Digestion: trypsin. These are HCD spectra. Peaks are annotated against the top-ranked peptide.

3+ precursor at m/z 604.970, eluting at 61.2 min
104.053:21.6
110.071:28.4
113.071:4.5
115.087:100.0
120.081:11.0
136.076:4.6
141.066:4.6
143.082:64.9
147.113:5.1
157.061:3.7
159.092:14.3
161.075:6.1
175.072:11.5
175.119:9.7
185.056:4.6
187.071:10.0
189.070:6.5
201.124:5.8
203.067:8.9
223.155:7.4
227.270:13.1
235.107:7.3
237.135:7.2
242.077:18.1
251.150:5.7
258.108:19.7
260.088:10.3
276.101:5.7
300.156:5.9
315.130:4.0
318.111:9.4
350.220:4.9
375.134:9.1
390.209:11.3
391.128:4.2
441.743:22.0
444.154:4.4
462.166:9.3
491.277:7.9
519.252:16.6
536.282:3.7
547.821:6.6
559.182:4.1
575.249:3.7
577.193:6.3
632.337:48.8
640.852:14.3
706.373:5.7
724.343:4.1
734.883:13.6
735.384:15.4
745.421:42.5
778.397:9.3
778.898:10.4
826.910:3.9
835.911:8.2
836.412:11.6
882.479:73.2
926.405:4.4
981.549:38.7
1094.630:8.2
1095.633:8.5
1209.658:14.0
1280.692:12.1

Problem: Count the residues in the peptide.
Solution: Number of residues: 17.

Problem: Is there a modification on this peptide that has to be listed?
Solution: No.

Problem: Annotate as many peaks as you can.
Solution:
- a2, 115.087
- y7, 882.479
- b2, 143.082
- y5, 632.337
- y6, 745.421
- y8, 981.549
- immonium H, 110.071
- y7++, 441.743
- immonium M, 104.053
- b3, 258.108
- internal-DSG-H2O, 242.077
- y4, 519.252
- y13++ isotope, 735.384
- y11++, 640.852
- y10, 1209.658
- y13++, 734.883
- y11, 1280.692
- y15++ isotope, 836.412
- internal-DS-CO, 175.072
- y3, 390.209
- y14++ isotope, 778.898
- internal-DSG, 260.088
- internal-AD, 187.071
- y1, 175.119
- internal-MAD, 318.111
- y14++, 778.397
- internal-GMAD, 375.134
- internal-DS, 203.067
- y9 isotope, 1095.633
- y15++, 835.911
- y9, 1094.630
- y8++, 491.277
- internal-HI-CO, 223.155
- internal-VH, 237.135
- y9++, 547.821
- internal-GM, 189.070
- internal-GM-CO, 161.075
- internal-ADI, 300.156
- y12++, 706.373
- internal-HI, 251.150
- internal-SGM, 276.101
- internal-IVH, 350.220
- internal-DS-H2O, 185.056
- internal-DSGM, 391.128
- y15-H2O++, 826.910

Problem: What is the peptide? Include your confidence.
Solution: AADSGMADIVHIIEQSR
Match probability: 99%